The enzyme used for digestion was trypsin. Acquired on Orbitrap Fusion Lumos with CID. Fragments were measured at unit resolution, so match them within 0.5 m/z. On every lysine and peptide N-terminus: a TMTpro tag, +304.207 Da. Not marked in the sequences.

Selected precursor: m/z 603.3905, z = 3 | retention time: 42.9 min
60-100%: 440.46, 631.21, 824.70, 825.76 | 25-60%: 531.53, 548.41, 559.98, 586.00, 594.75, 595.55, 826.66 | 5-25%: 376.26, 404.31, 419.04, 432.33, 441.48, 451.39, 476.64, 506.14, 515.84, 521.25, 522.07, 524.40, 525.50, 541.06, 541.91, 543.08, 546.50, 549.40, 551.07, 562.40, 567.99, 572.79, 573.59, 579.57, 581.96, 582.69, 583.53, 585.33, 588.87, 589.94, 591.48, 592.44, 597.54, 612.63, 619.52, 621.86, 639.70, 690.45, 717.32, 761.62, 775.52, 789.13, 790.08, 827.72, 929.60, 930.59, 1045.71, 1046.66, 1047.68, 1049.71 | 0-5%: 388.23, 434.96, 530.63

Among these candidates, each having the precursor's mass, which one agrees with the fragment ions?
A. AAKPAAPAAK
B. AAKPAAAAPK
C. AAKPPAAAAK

B, namely AAKPAAAAPK. Matched b and y ions: 11 for A, 14 for B and 7 for C.

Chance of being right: 0.99
Ion assignments:
b1 376.26
b3^2 440.46
y1 451.39
b5^2 524.40
y2 548.41
y2 M+1 549.40
b6-18^2 551.07
b6^2 559.98
parent-18^3 597.54
y3 619.52
b8-18^2 621.86
b8^2 631.21
y4 690.45
y9^2 717.32
y5 761.62
y7 929.60